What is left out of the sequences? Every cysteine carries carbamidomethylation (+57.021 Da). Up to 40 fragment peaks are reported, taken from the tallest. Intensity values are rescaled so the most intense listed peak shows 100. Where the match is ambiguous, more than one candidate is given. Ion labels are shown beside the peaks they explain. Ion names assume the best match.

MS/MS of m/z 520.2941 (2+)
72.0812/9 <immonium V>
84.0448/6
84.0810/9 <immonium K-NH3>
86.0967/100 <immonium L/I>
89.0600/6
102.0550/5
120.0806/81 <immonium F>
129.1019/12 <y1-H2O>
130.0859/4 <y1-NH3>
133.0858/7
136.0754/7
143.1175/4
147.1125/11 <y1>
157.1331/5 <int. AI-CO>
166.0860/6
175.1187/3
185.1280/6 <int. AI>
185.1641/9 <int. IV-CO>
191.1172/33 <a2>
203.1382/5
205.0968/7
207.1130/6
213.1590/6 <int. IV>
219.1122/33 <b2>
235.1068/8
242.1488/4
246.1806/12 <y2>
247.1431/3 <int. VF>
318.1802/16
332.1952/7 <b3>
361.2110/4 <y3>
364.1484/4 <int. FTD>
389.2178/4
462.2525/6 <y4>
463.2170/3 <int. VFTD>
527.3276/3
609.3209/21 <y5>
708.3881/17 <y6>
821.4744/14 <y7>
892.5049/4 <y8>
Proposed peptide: FAIVFTDVK
P(correct): 99%
Other candidates: -
PTMs: none
Calculated mass: 1038.5750 Da
Share of listed intensity explained: 81%
Precursor neutral mass: 1038.574 Da
Order not fixed by the main ion series: none

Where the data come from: The sample under study is from Homo sapiens. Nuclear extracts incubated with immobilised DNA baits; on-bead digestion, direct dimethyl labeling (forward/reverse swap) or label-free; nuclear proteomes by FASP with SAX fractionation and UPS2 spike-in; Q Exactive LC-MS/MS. Sample conditions: strain: K562; treatment: none (nuclear proteome); extract: nuclear extract, FASP digest; method: label-free, SAX fractionation; fraction: SAX pH 8. The fragmentation method was HCD.